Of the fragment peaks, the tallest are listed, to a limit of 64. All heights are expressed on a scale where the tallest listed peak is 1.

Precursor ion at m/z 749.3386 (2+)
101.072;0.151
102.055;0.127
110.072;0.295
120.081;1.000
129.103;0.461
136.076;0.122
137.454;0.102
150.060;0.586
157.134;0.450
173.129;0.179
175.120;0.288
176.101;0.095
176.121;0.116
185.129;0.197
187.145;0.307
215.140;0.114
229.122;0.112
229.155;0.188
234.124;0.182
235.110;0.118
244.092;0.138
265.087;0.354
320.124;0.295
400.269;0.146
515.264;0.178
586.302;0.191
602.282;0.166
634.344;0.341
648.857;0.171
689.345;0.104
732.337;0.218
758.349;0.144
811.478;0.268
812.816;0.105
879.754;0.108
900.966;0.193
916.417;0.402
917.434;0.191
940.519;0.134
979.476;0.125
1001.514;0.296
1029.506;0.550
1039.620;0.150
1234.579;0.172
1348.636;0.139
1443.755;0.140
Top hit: TIYHAGDTGLFGDM [fairly confident, 90%]
Chemical formula: C66H96N16O22S
Monoisotopic mass: 1496.6606 Da
Error: +1.4 ppm
Explained intensity: 48%
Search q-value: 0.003
Protein: UPF0173 metal-dependent hydrolase SAMN02745219_00930 (SAMN02745219_00930, A0A1M6DIU6)
Observed mass: 1496.663 Da
Peptide ends: one end was not made by the enzyme
Annotation: {"120.081": "imm. F", "150.060": "y(1)", "1029.506": "b(10)", "916.417": "b(9)", "265.087": "y(2)", "187.145": "a(2)", "1001.514": "a(10)", "110.072": "imm. H", "320.124": "int. FGD", "586.302": "b(5)", "515.264": "b(4)", "758.349": "b(7)", "1348.636": "b(13)", "244.092": "int. AGD", "136.076": "imm. Y", "215.140": "b(2)"}

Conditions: Sampled organism(s): Desulfofundulus sp. TPOSR. Protease used: trypsin. Measured on Orbitrap Exploris 480 (HCD).